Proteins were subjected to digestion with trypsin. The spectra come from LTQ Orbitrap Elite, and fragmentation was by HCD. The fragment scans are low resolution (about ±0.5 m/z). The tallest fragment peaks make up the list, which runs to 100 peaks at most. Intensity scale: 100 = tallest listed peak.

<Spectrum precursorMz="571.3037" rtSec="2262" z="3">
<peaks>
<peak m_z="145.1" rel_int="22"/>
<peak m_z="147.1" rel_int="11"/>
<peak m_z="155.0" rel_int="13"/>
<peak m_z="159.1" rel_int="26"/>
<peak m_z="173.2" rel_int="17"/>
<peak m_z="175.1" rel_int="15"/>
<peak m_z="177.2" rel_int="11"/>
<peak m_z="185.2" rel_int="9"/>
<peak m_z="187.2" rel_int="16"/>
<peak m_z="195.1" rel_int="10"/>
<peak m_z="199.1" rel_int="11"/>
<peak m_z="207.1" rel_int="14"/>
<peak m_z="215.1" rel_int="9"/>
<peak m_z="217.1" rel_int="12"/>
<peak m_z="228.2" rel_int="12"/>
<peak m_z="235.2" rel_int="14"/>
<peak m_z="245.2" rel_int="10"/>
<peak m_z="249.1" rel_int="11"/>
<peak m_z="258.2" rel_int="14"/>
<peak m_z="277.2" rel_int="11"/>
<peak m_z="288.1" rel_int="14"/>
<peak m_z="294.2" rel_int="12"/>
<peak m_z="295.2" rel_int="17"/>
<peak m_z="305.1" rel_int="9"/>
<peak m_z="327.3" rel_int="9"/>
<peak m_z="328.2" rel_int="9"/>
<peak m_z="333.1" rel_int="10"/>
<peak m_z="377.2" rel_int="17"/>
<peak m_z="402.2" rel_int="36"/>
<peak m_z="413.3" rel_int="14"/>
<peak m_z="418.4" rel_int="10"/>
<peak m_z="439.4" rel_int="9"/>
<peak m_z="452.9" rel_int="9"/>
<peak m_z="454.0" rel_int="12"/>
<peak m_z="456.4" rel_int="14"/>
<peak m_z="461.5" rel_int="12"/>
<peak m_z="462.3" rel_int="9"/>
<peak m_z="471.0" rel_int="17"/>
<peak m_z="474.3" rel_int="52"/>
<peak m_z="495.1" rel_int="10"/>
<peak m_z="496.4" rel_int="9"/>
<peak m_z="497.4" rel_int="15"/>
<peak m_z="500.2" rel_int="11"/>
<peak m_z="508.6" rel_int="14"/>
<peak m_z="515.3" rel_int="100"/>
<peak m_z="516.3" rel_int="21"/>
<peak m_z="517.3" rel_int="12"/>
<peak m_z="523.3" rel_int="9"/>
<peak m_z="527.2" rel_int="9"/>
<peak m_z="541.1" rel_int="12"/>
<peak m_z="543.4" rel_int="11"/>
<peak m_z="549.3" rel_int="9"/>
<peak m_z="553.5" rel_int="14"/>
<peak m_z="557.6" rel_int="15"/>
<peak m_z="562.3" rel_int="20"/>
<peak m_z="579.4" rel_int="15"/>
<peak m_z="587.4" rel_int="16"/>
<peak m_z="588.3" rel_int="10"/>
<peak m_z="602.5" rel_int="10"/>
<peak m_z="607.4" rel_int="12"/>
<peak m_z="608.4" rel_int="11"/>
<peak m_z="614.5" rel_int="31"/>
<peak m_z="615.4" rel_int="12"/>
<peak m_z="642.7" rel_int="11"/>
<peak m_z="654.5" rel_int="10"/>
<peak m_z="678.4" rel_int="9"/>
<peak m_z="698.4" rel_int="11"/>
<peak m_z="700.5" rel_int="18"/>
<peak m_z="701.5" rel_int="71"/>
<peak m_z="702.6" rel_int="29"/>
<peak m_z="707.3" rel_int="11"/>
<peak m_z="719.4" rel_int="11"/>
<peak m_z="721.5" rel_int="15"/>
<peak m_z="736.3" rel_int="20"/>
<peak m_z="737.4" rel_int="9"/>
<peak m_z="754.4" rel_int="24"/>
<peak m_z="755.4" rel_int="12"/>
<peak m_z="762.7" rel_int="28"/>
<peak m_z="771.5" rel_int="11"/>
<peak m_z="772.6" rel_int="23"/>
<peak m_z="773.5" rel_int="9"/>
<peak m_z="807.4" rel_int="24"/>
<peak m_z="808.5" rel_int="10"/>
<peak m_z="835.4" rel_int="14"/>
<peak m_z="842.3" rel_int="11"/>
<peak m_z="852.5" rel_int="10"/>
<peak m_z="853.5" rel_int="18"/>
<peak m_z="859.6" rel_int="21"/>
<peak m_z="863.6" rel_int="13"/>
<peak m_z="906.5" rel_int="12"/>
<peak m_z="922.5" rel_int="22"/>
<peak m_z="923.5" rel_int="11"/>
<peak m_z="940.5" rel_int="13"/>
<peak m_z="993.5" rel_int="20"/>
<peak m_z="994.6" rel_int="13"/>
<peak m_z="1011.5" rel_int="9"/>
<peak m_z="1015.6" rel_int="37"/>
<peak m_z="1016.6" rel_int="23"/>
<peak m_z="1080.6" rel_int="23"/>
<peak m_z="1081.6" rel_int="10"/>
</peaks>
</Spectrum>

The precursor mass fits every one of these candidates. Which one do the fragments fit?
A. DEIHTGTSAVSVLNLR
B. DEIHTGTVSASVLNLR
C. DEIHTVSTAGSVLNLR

The answer is B.

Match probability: 99%
Fragment annotation: {"y1": 175.1, "a2": 217.1, "b2": 245.2, "b6++": 327.3, "y3": 402.2, "b9++ or y9-H2O++": 471.0, "y4": 515.3, "y4 iso1": 516.3, "y5": 614.5, "y5 iso1": 615.4, "y6": 701.5, "y6 iso1": 702.6, "b7": 754.4, "b7 iso1": 755.4, "y7": 772.6, "y7 iso1": 773.5, "b8": 853.5, "y8": 859.6, "b9": 940.5, "b10": 1011.5}